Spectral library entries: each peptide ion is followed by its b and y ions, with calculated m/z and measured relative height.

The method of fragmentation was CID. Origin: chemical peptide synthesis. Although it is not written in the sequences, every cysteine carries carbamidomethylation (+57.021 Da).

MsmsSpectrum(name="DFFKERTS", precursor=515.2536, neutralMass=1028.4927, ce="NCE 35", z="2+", msms=[(207.098,10,"y(2)"),(263.103,180,"b(2)"),(310.672,60,"y(5)++"),(363.199,130,"y(3)"),(384.206,579,"y(6)++"),(410.171,50,"b(3)"),(412.208,100,"b(6)++"),(457.740,999,"y(7)++"),(462.732,150,"b(7)++"),(492.241,509,"y(4)"),(620.336,440,"y(5)"),(667.309,40,"b(5)"),(767.405,310,"y(6)"),(823.410,20,"b(6)")])

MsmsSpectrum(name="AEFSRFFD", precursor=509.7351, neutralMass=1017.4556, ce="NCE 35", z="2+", msms=[(201.087,360,"b(2)"),(281.113,150,"y(2)"),(348.155,90,"b(3)"),(369.682,20,"b(6)++"),(409.695,430,"y(6)++"),(428.182,90,"y(3)"),(435.187,40,"b(4)"),(443.216,689,"b(7)++"),(474.217,50,"y(7)++"),(584.283,70,"y(4)"),(591.289,140,"b(5)"),(671.315,300,"y(5)"),(738.357,270,"b(6)"),(818.383,999,"y(6)"),(885.425,230,"b(7)")])

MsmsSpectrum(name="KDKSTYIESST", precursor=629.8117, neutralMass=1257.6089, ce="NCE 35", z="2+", msms=[(207.098,50,"y(2)"),(244.129,70,"b(2)"),(294.130,50,"y(3)"),(362.187,10,"b(6)++"),(372.224,100,"b(3)"),(418.729,20,"b(7)++"),(423.172,150,"y(4)"),(459.256,40,"b(4)"),(483.251,50,"b(8)++"),(526.767,290,"b(9)++"),(536.256,110,"y(5)"),(560.304,130,"b(5)"),(570.283,190,"b(10)++"),(699.320,80,"y(6)"),(723.367,370,"b(6)"),(800.367,40,"y(7)"),(836.451,999,"b(7)"),(887.399,30,"y(8)"),(965.494,829,"b(8)"),(1015.494,120,"y(9)"),(1052.526,350,"b(9)"),(1130.521,230,"y(10)"),(1139.558,60,"b(10)")])

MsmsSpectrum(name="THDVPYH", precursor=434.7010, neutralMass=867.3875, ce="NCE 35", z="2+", msms=[(156.077,380,"y(1)"),(239.114,809,"b(2)"),(258.134,10,"y(4)++"),(319.140,100,"y(2)"),(354.141,230,"b(3)"),(357.166,120,"b(6)++"),(384.177,669,"y(6)++"),(416.193,859,"y(3)"),(453.209,300,"b(4)"),(515.261,270,"y(4)"),(550.262,60,"b(5)"),(630.288,999,"y(5)"),(713.325,360,"b(6)")])

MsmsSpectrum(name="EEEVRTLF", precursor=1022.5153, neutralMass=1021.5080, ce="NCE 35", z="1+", msms=[(388.135,30,"b(3)"),(536.319,60,"y(4)"),(635.388,999,"y(5)"),(643.305,190,"b(5)"),(744.352,100,"b(6)"),(764.430,480,"y(6)"),(857.436,350,"b(7)"),(893.473,420,"y(7)")])

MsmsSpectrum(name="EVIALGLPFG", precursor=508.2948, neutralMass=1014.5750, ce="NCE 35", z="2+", msms=[(223.108,30,"y(2)"),(229.118,20,"b(2)"),(320.160,559,"y(3)"),(342.202,30,"b(3)"),(413.239,130,"b(4)"),(433.245,270,"y(4)"),(490.266,999,"y(5)"),(526.324,500,"b(5)"),(583.345,310,"b(6)"),(603.350,130,"y(6)"),(674.387,90,"y(7)"),(696.429,569,"b(7)"),(787.471,30,"y(8)"),(793.482,50,"b(8)")])

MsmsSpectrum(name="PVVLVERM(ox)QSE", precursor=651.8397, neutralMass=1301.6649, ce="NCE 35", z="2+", msms=[(197.128,120,"b(2)"),(235.092,100,"y(2)"),(296.197,430,"b(3)"),(363.151,90,"y(3)"),(397.250,10,"b(7)++"),(409.281,440,"b(4)"),(447.703,20,"y(7)++"),(470.768,60,"b(8)++"),(504.245,40,"y(8)++"),(508.349,410,"b(5)"),(510.186,210,"y(4)"),(534.797,659,"b(9)++"),(553.779,130,"y(9)++"),(578.313,999,"b(10)++"),(603.313,60,"y(10)++"),(637.392,240,"b(6)"),(666.288,360,"y(5)"),(793.493,250,"b(7)"),(795.330,829,"y(6)"),(894.399,709,"y(7)"),(940.528,240,"b(8)"),(1007.483,509,"y(8)"),(1068.587,320,"b(9)"),(1106.551,490,"y(9)"),(1155.619,50,"b(10)"),(1205.620,10,"y(10)")])

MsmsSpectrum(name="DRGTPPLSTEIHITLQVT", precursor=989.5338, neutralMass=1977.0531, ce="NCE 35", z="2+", msms=[(329.157,20,"b(3)"),(347.193,20,"y(3)"),(430.204,60,"b(4)"),(527.257,20,"b(5)"),(561.324,40,"y(5)"),(584.304,30,"b(11)++"),(652.833,200,"b(12)++"),(674.408,30,"y(6)"),(709.375,220,"b(13)++"),(726.409,50,"y(13)++"),(737.394,70,"b(7)"),(759.899,220,"b(14)++"),(774.935,20,"y(14)++"),(811.467,140,"y(7)"),(816.441,200,"b(15)++"),(824.426,110,"b(8)"),(825.459,80,"y(15)++"),(853.970,50,"y(16)++"),(880.471,879,"b(16)++"),(924.551,70,"y(8)"),(925.474,140,"b(9)"),(930.005,999,"b(17)++"),(932.020,240,"y(17)++"),(1053.594,20,"y(9)"),(1054.516,150,"b(10)"),(1154.642,20,"y(10)"),(1167.600,230,"b(11)"),(1241.674,30,"y(11)"),(1304.659,130,"b(12)"),(1417.743,260,"b(13)"),(1451.810,20,"y(13)"),(1518.791,30,"b(14)"),(1548.863,90,"y(14)"),(1631.875,70,"b(15)")])